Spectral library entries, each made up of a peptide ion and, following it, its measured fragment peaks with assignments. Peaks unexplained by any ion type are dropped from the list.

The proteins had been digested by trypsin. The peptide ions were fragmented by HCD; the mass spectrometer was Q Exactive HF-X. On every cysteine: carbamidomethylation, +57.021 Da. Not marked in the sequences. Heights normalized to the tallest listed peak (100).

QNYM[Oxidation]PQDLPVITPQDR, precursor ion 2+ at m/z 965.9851
[925.519,100%] [y8]
[1378.751,89%] [y12]
[616.315,66%] [y5]
[515.264,59%] [y4]
[389.151,41%] [b3-17]
[956.980,36%] [precursor-18^2]
[536.189,29%] [b4-17]
[553.213,27%] [b4]
[406.177,25%] [b3]
[1038.612,23%] [y9]
[341.150,22%] [int PQD]
[535.203,20%] [b4-18]
[454.235,19%] [int PQDL]
[729.398,19%] [y6]
[243.112,18%] [b2]
[689.881,16%] [y12^2]
[175.121,15%] [y1]
[1153.624,14%] [y10]
[876.324,14%] [b7-17]
[136.077,13%] [Y immonium]
[933.979,12%] [precursor-64^2]
[989.416,8%] [b8-17]
[1006.447,8%] [b8]
[311.110,6%] [int YM[Oxidation]]
[388.168,6%] [b3-18]
[101.073,5%] [a1]
[875.339,5%] [b7-18]
[226.085,5%] [b2-17]
[498.240,4%] [y4-17]
[488.190,4%] [int M[Oxidation]PQD]
Confidence in the match: 99%

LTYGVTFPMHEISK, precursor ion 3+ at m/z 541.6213
[841.435,100%] [y7]
[136.078,87%] [Y immonium]
[187.147,72%] [a2]
[129.104,44%] [y1-18]
[215.142,43%] [b2]
[421.220,42%] [y7^2]
[237.127,33%] [int TY-28]
[221.095,31%] [int YG]
[120.083,31%] [F immonium]
[221.131,31%] [int TF-28]
[1089.554,30%] [y9]
[988.506,26%] [y8]
[258.148,19%] [int GVT]
[613.338,18%] [y5]
[623.328,18%] [y11^2]
[322.144,17%] [int TYG]
[234.148,17%] [y2]
[494.755,16%] [y8^2]
[240.138,14%] [int GVT-18]
[608.295,14%] [int PMHEI]
[147.115,14%] [y1]
[249.127,13%] [int TF]
[545.281,12%] [y9^2]
[265.122,12%] [int TY]
[705.362,10%] [y12^2 13C]
[197.131,10%] [b2-18]
[704.860,10%] [y12^2]
[476.280,10%] [y4]
[495.207,9%] [int PMHE]
[320.164,9%] [int YGV]
[1245.648,9%] [y11]
[744.379,7%] [y6]
[157.099,7%] [int GV]
[193.100,7%] [int YG-28]
[595.324,6%] [y5-18]
[130.088,6%] [y1-17]
[201.125,6%] [int VT]
[360.196,6%] [b3-18]
[347.233,5%] [y3]
Confidence in the match: 99%

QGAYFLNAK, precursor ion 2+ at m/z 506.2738
[136.077,100%] [Y immonium]
[129.104,57%] [y1-18]
[592.353,47%] [y5]
[445.282,38%] [y4]
[497.268,37%] [precursor-18^2]
[332.198,25%] [y3]
[218.153,21%] [y2]
[147.115,20%] [y1]
[120.083,15%] [F immonium]
[549.253,14%] [b5-18]
[755.419,13%] [y6]
[403.167,11%] [b4-17]
[315.170,10%] [y3-17]
[776.380,10%] [b7-18]
[168.079,10%] [b2-18]
[130.088,10%] [y1-17]
[186.090,9%] [b2]
[101.073,8%] [a1]
[662.338,7%] [b6-18]
[240.100,7%] [b3-17]
[283.148,7%] [int YF-28]
[402.183,7%] [b4-18]
[169.063,7%] [b2-17]
[826.456,6%] [y7]
[257.128,6%] [b3]
[883.476,6%] [y8]
[228.138,6%] [int LN]
[158.095,5%] [a2]
[239.117,5%] [b3-18]
[201.126,4%] [y2-17]
[311.142,4%] [int YF]
[200.142,4%] [y2-18]
[428.257,4%] [y4-17]
[847.426,3%] [b8-18]
[261.163,3%] [int FL]
Confidence in the match: 99%

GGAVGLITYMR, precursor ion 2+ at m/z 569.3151
[853.471,100%] [y7]
[186.090,48%] [b3]
[683.363,44%] [y5]
[257.164,24%] [a4]
[796.447,21%] [y6]
[175.121,10%] [y1]
[952.537,8%] [y8]
[469.225,8%] [y3]
[285.159,7%] [b4]
[427.273,7%] [a6]
[104.054,6%] [M immonium]
[342.183,5%] [b5]
[455.263,4%] [b6]
[306.163,4%] [y2]
Confidence in the match: 99%

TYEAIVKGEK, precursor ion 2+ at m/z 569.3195
[237.127,100%] [a2]
[136.078,76%] [Y immonium]
[873.515,38%] [y8]
[265.122,31%] [b2]
[744.471,24%] [y7]
[129.104,19%] [y1-18]
[147.115,15%] [y1]
[560.352,12%] [y5]
[333.181,10%] [y3]
[673.436,10%] [y6]
[394.167,8%] [b3]
[461.278,8%] [y4]
[130.088,7%] [y1-17]
[518.792,6%] [y9^2]
[560.806,6%] [precursor-17^2]
[465.201,5%] [b4]
[855.501,5%] [y8-18]
[428.259,5%] [y8-18^2]
[314.176,4%] [int EAI]
[293.117,4%] [int YE]
[228.174,3%] [int VK]
[437.263,3%] [y8^2]
[413.247,3%] [int EAIV]
Confidence in the match: 99%

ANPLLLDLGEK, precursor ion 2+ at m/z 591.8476
[787.466,100%] [y7]
[499.306,83%] [y9^2]
[183.152,71%] [int PL-28]
[211.147,55%] [int PL]
[674.381,55%] [y6]
[997.605,51%] [y9]
[186.090,44%] [b2]
[446.267,38%] [y4]
[900.552,33%] [y8]
[561.295,27%] [y5]
[169.063,24%] [b2-17]
[324.232,17%] [int PLL]
[147.115,14%] [y1]
[333.181,14%] [y3]
[129.104,12%] [y1-18]
[283.144,12%] [b3]
[552.346,12%] [int PLLLD]
[199.183,11%] [int LL-28]
[379.202,11%] [b4-17]
[201.126,10%] [int LD-28]
[368.233,10%] [a4]
[396.232,8%] [b4]
[315.170,8%] [y3-18]
[158.095,6%] [a2]
[227.179,6%] [int LL]
[266.118,6%] [b3-17]
[130.088,6%] [y1-17]
[492.292,5%] [b5-17]
[547.319,5%] [y10-18^2]
[883.531,5%] [y8-17]
[229.122,4%] [int LD]
Confidence in the match: 99%